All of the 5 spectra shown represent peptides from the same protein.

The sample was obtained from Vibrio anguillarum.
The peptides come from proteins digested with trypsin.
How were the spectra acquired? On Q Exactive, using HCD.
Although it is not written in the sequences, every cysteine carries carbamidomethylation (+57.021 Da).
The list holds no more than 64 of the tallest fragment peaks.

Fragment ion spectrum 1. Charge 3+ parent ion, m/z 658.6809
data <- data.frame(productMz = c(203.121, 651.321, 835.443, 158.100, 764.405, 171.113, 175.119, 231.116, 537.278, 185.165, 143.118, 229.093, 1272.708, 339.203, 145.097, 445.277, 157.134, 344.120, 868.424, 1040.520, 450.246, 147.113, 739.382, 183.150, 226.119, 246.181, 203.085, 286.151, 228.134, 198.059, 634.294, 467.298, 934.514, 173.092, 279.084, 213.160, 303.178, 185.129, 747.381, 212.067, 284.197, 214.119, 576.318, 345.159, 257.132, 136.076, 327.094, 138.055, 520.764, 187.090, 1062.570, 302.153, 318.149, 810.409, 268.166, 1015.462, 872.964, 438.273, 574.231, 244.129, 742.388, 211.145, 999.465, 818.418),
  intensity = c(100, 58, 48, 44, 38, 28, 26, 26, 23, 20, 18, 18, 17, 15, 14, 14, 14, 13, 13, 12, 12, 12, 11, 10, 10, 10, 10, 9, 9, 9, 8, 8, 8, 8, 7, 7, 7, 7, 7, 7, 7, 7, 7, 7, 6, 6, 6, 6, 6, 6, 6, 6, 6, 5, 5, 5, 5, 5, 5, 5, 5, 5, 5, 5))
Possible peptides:
#1 MVNNDKPLGAVALNSFQR (confidence 99%)
Annotation: 157.13 (internal AL-CO); 175.12 (y1+); 183.15 (internal PL-CO); 185.13 (internal AL); 203.12 (a2+); 211.15 (internal PL); 214.12 (internal VN); 228.13 (internal LN); 229.09 (internal NN); 231.12 (b2+); 244.13 (internal DK); 268.17 (internal PLG); 284.20 (internal VAL); 286.15 (y2-NH3+); 303.18 (y2+); 339.20 (internal PLGA); 344.12 (internal NND); 345.16 (b3+); 438.27 (internal PLGAV); 450.25 (y3+); 520.76 (b10++); 537.28 (y4+); 574.23 (b5+); 634.29 (y5-NH3+); 651.32 (y5+); 747.38 (y6-NH3+); 764.41 (y6+); 818.42 (y7-NH3+); 835.44 (y7+); 934.51 (y8+); 1040.52 (b10+); 1062.57 (y10+); 1272.71 (y12+)
Probable co-eluting peptide: VAM(+15.99)MEYMAQVK (2+, m/z 658.81): 147.11 (y1+); 171.11 (b2+); 246.18 (y2+); 318.15 (b3+); 445.28 (y4+); 576.32 (y5+); 739.38 (y6+); 868.42 (y7+); 999.47 (y8+)

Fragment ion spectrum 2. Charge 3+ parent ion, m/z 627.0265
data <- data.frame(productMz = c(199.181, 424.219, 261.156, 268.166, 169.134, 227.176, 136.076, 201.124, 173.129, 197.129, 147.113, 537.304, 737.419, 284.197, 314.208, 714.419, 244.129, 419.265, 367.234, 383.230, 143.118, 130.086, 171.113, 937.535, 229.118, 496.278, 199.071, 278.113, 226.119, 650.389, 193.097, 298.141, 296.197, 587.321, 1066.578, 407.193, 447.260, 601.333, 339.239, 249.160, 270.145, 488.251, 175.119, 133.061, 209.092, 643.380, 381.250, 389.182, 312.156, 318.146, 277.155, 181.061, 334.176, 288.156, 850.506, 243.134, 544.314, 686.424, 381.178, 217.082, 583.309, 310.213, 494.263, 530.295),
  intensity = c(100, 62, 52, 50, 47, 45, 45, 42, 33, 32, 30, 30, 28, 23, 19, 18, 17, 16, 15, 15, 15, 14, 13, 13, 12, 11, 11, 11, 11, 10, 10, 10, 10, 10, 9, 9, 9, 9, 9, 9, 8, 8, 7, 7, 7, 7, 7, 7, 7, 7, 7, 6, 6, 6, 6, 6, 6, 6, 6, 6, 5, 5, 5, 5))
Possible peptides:
#1 IIGYPVAVESLSLIYNK (confidence 99%)
Annotation: 130.09 (y1-NH3+); 136.08 (immonium Y); 143.12 (internal IG-CO); 147.11 (y1+); 169.13 (internal PV-CO); 171.11 (internal IG); 173.13 (internal SL-CO); 197.13 (internal PV); 199.07 (internal ES-H2O); 199.18 (a2+); 201.12 (internal SL); 217.08 (internal ES); 227.18 (b2+); 229.12 (internal VE); 244.13 (y2-NH3+); 249.16 (internal IY-CO); 261.16 (y2+); 268.17 (internal PVA); 270.15 (internal SLS-H2O); 277.16 (internal IY); 278.11 (internal YN); 284.20 (b3+); 288.16 (internal SLS); 296.20 (internal LSL-H2O); 314.21 (internal LSL); 318.15 (internal GYP); 334.18 (internal IGY); 367.23 (internal PVAV); 407.19 (y3-NH3+); 419.27 (a4+); 424.22 (y3+); 447.26 (b4+); 496.28 (internal PVAVE); 537.30 (y4+); 544.31 (b5+); 583.31 (internal PVAVES); 643.38 (b6+); 650.39 (y5+); 686.42 (a7+); 714.42 (b7+); 737.42 (y6+); 850.51 (y7+); 937.54 (y8+); 1066.58 (y9+)

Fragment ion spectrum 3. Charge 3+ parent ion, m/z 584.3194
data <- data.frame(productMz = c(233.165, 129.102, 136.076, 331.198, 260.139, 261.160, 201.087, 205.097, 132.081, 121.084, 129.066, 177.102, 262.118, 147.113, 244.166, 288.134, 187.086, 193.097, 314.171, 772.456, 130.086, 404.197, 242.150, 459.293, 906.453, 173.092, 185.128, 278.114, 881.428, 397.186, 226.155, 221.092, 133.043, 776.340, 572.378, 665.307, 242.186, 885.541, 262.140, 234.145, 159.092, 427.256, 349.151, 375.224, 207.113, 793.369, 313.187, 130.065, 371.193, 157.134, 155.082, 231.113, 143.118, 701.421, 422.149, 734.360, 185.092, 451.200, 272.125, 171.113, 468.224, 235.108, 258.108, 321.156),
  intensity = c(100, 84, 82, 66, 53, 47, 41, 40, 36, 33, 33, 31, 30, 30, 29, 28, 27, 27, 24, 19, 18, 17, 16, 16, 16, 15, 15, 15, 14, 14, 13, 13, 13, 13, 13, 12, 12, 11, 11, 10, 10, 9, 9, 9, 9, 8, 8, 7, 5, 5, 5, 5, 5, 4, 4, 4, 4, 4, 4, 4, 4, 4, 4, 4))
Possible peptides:
#1 FGGYAEAGLLAEIKPSK (confidence 99%)
Annotation: 129.10 (y1-H2O+); 130.09 (y1-NH3+); 136.08 (immonium Y); 147.11 (y1+); 177.10 (a2+); 187.09 (b2-H2O+); 205.10 (b2+); 234.15 (y2+); 242.15 (internal AGL); 258.11 (internal EAG); 262.12 (b3+); 272.13 (internal AEA); 278.11 (internal GGY); 313.19 (y3-H2O+); 314.17 (y3-NH3+); 331.20 (y3+); 349.15 (internal GGYA); 371.19 (internal EAGL); 427.26 (internal LLAE); 459.29 (y4+); 572.38 (y5+); 701.42 (y6+); 772.46 (y7+); 885.54 (y8+)
Probable co-eluting peptide: LFLQNFCPK (2+, m/z 583.81): 244.17 (y2+); 261.16 (b2+); 404.20 (y3+); 665.31 (y5+); 793.37 (y6+); 906.45 (y7+)

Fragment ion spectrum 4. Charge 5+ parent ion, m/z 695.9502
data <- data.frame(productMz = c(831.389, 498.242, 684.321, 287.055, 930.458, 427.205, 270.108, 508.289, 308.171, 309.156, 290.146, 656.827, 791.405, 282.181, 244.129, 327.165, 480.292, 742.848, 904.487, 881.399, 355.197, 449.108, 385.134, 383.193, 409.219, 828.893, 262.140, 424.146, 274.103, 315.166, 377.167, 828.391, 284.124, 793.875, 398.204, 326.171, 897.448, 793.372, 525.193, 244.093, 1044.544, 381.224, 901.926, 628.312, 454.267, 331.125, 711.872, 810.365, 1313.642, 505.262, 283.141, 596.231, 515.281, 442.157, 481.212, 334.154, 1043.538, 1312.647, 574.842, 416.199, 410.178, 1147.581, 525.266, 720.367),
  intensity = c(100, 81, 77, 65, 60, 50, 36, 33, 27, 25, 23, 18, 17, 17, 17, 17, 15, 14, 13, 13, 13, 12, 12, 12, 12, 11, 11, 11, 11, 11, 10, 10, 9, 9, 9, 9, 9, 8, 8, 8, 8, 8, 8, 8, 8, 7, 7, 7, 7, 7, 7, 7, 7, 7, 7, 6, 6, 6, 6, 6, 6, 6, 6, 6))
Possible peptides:
#1 VTVAHPDALQDKFPQTAATGDGPDIVFWAHDR (confidence 99%)
Annotation: 244.09 (internal QD); 244.13 (internal DK); 270.11 (internal DGP); 274.10 (internal TGD); 282.18 (b3-H2O+); 284.12 (internal PDA); 290.15 (y2+); 308.17 (internal VAH); 309.16 (internal PQT-H2O); 326.17 (internal PDI); 327.17 (internal PQT); 331.13 (internal TGDG); 334.15 (y5-NH3++); 383.19 (internal GPDI); 385.13 (internal DGPD); 398.20 (internal PQTA); 409.22 (internal TVAH); 410.18 (y3-NH3+); 416.20 (y6++); 427.21 (y3+); 480.29 (a5+); 481.21 (y4-NH3+); 498.24 (y4+); 508.29 (b5+); 525.27 (internal PDALQ); 628.31 (y10++); 656.83 (y11++); 684.32 (y5+); 711.87 (b13++); 720.37 (b7+); 742.85 (y13++); 791.41 (b8+); 793.37 (y14++); 793.88 (y14++ iso1); 828.89 (y15++); 831.39 (y6+); 904.49 (b9+); 930.46 (y7+); 1043.54 (y8+); 1044.54 (y8+ iso1); 1147.58 (b11+); 1312.65 (y11+); 1313.64 (y11+ iso1)
Probable co-eluting peptide: ELHSEVDAVFSYENHLYMIKDDK (4+, m/z 696.33): 262.14 (y2+); 377.17 (y3+); 505.26 (y4+); 810.37 (b7+); 881.40 (b8+)

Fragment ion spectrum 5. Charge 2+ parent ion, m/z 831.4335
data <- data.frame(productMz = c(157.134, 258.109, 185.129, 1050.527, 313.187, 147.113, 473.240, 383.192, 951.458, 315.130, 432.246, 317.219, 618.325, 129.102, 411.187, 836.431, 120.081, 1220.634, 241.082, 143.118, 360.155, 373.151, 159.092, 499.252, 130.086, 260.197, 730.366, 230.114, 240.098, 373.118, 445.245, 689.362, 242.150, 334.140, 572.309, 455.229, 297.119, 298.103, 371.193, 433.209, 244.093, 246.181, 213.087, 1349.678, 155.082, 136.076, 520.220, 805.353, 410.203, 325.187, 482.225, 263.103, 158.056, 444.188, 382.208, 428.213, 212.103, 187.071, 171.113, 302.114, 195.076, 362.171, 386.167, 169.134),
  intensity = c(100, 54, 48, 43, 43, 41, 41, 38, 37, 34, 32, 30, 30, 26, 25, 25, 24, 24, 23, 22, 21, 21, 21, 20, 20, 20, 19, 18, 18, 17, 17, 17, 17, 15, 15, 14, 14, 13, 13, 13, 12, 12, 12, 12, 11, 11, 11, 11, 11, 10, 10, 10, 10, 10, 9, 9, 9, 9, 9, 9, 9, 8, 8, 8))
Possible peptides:
#1 AIQEGIVDFAWDAVK (confidence 99%)
Annotation: 120.08 (immonium F); 129.10 (y1-H2O+); 130.09 (y1-NH3+); 143.12 (internal GI-CO); 147.11 (y1+); 157.13 (a2+); 159.09 (immonium W); 171.11 (internal GI); 185.13 (b2+); 187.07 (internal EG); 230.11 (internal QE-CO); 240.10 (internal QE-H2O); 242.15 (internal IQ); 246.18 (y2+); 258.11 (internal QE); 263.10 (internal DF); 297.12 (internal QEG-H2O); 302.11 (internal WD); 313.19 (b3+); 315.13 (internal QEG); 317.22 (y3+); 334.14 (internal DFA); 362.17 (internal VDF); 371.19 (internal IQE); 373.15 (internal AWD); 410.20 (y7-NH3++); 428.21 (internal IQEG); 432.25 (y4+); 433.21 (internal VDFA); 444.19 (internal AWDA); 482.23 (b5-NH3+); 499.25 (b5+); 520.22 (internal DFAW); 618.33 (y5+); 689.36 (y6+); 730.37 (y13-H2O++); 836.43 (y7+); 951.46 (y8+); 1050.53 (y9+); 1220.63 (y11+); 1349.68 (y12+)

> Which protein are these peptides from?
Maltodextrin-binding protein (malE, A0AAW4AYG6).

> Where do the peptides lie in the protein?
VTVAHPDALQDKFPQTAATGDGPDIVFWAHDR (58-89), FGGYAEAGLLAEIKPSK (90-106), AIQEGIVDFAWDAVK (107-121), IIGYPVAVESLSLIYNK (126-142), MVNNDKPLGAVALNSFQR (315-332).

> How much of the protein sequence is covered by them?
99 of its 393 residues (25%).